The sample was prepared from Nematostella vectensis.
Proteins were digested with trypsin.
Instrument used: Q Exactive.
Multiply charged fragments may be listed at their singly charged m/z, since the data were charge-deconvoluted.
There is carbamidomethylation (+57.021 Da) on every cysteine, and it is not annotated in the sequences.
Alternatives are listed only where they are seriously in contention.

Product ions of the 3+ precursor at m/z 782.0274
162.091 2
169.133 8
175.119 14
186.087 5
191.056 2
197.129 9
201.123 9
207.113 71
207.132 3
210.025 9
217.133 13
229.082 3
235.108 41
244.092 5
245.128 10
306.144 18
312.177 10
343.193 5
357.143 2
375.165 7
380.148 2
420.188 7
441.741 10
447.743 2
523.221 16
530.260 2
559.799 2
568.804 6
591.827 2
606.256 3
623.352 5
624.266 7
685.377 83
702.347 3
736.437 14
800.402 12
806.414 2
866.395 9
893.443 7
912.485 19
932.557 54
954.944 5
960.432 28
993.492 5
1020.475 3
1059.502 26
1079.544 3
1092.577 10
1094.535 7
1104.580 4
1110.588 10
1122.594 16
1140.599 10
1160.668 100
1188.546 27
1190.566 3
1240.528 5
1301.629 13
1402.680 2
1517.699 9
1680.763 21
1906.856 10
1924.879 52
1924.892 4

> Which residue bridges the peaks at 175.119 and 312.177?
Gap of 137.058 observed, consistent with residue mass 137.059 for histidine (H).

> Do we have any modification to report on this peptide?
No.

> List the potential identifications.
SFANPFYDTLEVCDPYLHR
Estimated confidence: very strong

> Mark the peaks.
685.377 y5, 207.113 a2, 235.108 b2, 960.432 y7, 1188.546 y9, 1059.502 y8, 1680.763 y13, 306.144 b3, 523.221 PFYD internal, 175.119 y1, 217.133 PF-28 internal, 1301.629 y10, 800.402 y6, 245.128 PF internal, 312.177 y2, 1517.699 y12, 420.188 b4, 624.266 PFYDT internal, 343.193 y5^2, 186.087 AN internal, 1924.892 y15, 1402.680 y11, 380.148 YDT internal, 530.260 y8^2

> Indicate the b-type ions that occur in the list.
b2, b3 and b4.

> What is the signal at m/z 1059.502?
m/z 1059.502 represents y8, namely the last 8 residues (VCDPYLHR), charge 1+.